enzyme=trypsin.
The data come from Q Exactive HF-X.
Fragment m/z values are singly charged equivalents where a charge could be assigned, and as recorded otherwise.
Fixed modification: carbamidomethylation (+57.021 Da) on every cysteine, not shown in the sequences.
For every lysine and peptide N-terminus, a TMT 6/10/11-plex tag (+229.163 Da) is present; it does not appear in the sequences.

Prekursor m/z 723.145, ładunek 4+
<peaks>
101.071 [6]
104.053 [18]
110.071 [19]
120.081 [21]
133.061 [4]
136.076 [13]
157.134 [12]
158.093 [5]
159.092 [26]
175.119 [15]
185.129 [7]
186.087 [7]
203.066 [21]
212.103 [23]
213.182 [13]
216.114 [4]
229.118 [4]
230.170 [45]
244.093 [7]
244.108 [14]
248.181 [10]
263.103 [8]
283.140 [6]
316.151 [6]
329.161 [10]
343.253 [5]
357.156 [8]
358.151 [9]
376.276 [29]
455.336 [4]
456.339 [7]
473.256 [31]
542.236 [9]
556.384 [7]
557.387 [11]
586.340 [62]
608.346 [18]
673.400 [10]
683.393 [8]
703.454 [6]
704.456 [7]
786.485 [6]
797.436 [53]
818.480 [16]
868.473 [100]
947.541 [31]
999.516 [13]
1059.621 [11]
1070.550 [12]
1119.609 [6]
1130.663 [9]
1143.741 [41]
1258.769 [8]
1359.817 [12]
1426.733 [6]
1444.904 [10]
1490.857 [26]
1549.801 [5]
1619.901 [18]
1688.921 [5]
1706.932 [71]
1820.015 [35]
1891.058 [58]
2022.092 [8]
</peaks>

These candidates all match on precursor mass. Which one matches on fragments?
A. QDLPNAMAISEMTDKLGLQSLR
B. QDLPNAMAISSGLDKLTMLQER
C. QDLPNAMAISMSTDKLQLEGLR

QDLPNAMAISEMTDKLGLQSLR, candidate A. Match counts for b and y ions: 19 for A, 13 for B and 13 for C.

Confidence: secure, 99%
Peak identities:
  101.071 Imm-Q
  104.053 Imm-M
  157.134 internal AI-CO
  158.093 y1-NH3
  175.119 y1
  185.129 internal AI
  186.087 internal NA
  212.103 internal PN
  229.118 internal DL
  230.170 tag ion
  283.140 internal PNA
  473.256 b2
  586.340 b3
  673.400 y6
  683.393 b4
  786.485 y7
  797.436 b5
  868.473 b6
  999.516 b7
  1070.550 b8
  1143.741 y8
  1258.769 y9
  1359.817 y10
  1490.857 y11
  1619.901 y12
  1688.921 y13-H2O
  1706.932 y13
  1820.015 y14
  1891.058 y15
  2022.092 y16